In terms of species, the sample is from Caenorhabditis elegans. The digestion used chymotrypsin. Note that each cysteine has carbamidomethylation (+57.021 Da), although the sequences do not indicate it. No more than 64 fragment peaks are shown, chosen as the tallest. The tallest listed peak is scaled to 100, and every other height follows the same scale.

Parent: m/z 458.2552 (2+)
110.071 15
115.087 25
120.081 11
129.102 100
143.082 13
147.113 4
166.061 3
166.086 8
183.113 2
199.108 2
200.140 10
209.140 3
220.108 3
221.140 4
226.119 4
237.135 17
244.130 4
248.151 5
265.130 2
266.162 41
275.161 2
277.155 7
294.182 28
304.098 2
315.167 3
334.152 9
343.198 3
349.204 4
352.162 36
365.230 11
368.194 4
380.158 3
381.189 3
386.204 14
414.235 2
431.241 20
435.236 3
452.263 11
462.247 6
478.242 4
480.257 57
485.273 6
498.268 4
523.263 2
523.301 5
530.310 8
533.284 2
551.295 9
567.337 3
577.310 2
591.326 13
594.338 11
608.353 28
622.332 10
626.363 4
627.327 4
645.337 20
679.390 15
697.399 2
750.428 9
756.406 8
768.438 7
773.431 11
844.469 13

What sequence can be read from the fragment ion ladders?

Precursor neutral mass is 914.496 Da (m/z 458.2552, charge state 2+).

y series from the C-terminal end, starting value H2O + H+ (19.018):
y1 166.086: +147.068 = F
y2 294.182: +128.096 = K
y3 431.241: +137.059 = H
y4 530.310: +99.069 = V
y5 645.337: +115.027 = D
y6 773.431: +128.094 = K
y7 844.469: +71.038 = A
Step from the last y ion to MH+: 71.03 = A

b ions read from the N-terminal end; the starting point is a proton (1.007):
b2 143.082: +142.075 = a gap consistent with A + A
b4 386.204: +243.122 = a gap that fits D + K, or R + S (order open)
b5 485.273: +99.069 = V
b6 622.332: +137.059 = H
b7 750.428: +128.096 = K
What is left from the last b ion to MH+ less water: 147.06 = F

Match: AAKDVHKF, calculated mass 914.497 Da.

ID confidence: 99%
Annotation: {"110.071": "Imm-H", "115.087": "a2", "120.081": "Imm-F", "143.082": "b2", "166.086": "y1", "277.155": "y2-17", "294.182": "y2", "315.167": "int. AKD", "343.198": "int. KDV", "352.162": "int. DVH", "365.230": "int. VHK", "368.194": "b4-18", "386.204": "b4", "414.235": "int. AKDV", "431.241": "y3", "480.257": "int. KDVH", "485.273": "b5", "530.310": "y4", "594.338": "a6", "622.332": "b6", "627.327": "y5-18", "645.337": "y5", "750.428": "b7", "756.406": "y6-17", "773.431": "y6", "844.469": "y7"}